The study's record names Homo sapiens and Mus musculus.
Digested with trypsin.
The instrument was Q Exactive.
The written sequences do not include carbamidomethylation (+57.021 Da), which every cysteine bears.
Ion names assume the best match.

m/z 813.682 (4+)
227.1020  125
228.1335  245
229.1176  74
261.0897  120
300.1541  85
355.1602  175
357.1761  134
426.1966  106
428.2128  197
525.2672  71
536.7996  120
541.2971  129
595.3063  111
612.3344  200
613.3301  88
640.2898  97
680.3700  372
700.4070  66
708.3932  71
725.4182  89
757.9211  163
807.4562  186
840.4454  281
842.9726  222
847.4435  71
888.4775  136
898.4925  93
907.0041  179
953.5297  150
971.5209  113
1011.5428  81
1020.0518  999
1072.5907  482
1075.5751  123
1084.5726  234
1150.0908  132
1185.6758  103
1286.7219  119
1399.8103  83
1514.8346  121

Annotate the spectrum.
227.1020: int(EP)
228.1335: b2
229.1176: int(LD)
261.0897: int(ME)
300.1541: int(ALD)
355.1602: int(PEQ)
357.1761: b3
426.1966: int(PEQA)
428.2128: b4
525.2672: int(PEQAV)
536.7996: y9++
541.2971: b5
595.3063: b6-NH3
612.3344: b6
640.2898: int(PEQAVD)
680.3700: y18+++
700.4070: y12++
708.3932: b7-NH3
725.4182: b7
757.9211: y13++
807.4562: y14++
840.4454: b8
842.9726: y15++
847.4435: y7
898.4925: y16-NH3++
907.0041: y16++
953.5297: b9
971.5209: y17++
1011.5428: y18-NH3++
1020.0518: y18++
1072.5907: y9
1075.5751: y19-H2O++
1084.5726: b10
1150.0908: y20++
1185.6758: y10
1286.7219: y11
1399.8103: y12
1514.8346: y13

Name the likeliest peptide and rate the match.
NLEALALDLMEPEQAVDLTLPKVEAMNKR - firm